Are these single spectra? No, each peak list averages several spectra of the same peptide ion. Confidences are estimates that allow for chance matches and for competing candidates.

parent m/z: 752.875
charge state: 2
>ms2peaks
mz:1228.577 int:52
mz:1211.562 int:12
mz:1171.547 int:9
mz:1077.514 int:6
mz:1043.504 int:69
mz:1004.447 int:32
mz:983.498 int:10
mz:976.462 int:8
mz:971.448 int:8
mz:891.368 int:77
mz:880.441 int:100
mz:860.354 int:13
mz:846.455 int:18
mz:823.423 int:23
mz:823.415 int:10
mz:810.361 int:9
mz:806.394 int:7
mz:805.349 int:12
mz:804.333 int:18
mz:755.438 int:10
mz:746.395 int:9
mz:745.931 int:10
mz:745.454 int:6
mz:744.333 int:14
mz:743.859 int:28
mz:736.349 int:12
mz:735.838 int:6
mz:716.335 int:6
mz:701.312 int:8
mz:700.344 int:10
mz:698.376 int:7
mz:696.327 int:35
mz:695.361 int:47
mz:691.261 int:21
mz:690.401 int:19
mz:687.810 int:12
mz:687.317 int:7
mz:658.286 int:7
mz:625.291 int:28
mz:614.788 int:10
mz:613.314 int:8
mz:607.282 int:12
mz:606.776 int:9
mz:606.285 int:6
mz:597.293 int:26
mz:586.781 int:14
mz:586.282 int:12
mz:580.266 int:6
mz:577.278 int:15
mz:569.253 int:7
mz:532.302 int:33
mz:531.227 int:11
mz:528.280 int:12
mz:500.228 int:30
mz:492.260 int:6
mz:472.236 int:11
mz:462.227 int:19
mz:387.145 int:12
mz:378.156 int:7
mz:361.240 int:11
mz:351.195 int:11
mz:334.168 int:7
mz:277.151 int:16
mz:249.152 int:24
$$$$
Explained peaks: 361.24 is y_3 | 532.30 is y_5 | 695.36 is y_6 | 823.42 is y_7 | 880.44 is y_8 | 1043.50 is y_9 | 1171.55 is y_10 | 586.28 is y_10²⁺ | 1228.58 is y_11 | 614.79 is y_11²⁺ | 696.33 is y_12²⁺ | 277.15 is b_2 | 334.17 is b_3 | 462.23 is b_4 | 625.29 is b_5 | 810.36 is b_7 | 806.39 is y_7-NH3 | 577.28 is y_10-H2O²⁺ | 1211.56 is y_11-NH3 | 606.29 is y_11-NH3²⁺ | 687.32 is y_12-H2O²⁺ | 687.81 is y_12-NH3²⁺ | 607.28 is b_5-H2O | 249.15 is a_2 | 597.29 is a_5 | 743.86 is precursor-H2O²⁺ | 586.78 is y_10²⁺ M+1 | 606.78 is y_11-NH3²⁺ M+1
Rank 1: LYGQYGQYGNTLK (confident)
Modified residues: none; Formula: C69H101N17O21; Calculated mass: 1503.7358 Da; Matched intensity: 58%; Backbone bonds with an ion: 9 of 12; Residues whose order the peaks leave open: G9-N10, T11-K13

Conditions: The sample was taken from Zea mays. How were the ions fragmented? By CID.